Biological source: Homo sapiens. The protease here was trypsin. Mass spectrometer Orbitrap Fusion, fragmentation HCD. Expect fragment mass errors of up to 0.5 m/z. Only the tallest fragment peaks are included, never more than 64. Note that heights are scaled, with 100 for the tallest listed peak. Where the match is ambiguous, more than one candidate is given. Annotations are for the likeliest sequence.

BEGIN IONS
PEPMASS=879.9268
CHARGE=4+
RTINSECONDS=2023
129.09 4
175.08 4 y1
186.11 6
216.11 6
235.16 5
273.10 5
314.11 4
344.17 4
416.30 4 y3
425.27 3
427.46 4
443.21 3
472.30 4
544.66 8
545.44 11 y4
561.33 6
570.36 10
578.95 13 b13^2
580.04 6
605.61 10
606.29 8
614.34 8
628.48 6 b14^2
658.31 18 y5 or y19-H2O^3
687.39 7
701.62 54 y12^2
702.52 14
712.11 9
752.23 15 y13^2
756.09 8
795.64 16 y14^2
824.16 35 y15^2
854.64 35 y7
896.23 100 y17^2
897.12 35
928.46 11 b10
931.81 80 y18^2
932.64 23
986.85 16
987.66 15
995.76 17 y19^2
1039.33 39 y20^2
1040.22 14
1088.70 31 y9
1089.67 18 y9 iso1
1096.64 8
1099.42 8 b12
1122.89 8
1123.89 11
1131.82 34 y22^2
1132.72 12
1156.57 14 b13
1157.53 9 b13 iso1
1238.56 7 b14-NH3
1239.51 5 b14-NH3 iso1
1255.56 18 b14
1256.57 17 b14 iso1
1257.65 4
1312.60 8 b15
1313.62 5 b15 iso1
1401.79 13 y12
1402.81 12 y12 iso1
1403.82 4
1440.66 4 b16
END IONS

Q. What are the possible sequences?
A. GSGFGHNGVDGNGVGQSQAGSGSTPSEPHPVLEKLR (secure)

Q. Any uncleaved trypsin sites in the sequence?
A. 1: after K34.

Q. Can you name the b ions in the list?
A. b10, b12, b13, b14, b15 and b16.